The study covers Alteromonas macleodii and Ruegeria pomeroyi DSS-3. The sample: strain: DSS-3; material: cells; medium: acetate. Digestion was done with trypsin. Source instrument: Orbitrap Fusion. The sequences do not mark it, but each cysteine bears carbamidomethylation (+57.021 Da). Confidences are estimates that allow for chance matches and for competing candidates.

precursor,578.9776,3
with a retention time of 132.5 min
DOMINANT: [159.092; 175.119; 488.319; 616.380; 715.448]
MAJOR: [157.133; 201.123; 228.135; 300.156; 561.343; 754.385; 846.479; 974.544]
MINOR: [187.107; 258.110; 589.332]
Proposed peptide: FGADVATVGAMVQLVTR (good, 90%)
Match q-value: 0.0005 | Protein: Transporter, AcrB/AcrD/AcrF family (SPO2332, Q5LR00) | Position in protein: 824-840 | Protein's organism: Ruegeria pomeroyi | Measured neutral mass: 1733.911 Da
Peak annotations: y1 at 175.119; int TV at 201.123; int VQ at 228.135; y4 at 488.319; y5 at 616.380; y6 at 715.448; y7 at 846.479; y9 at 974.544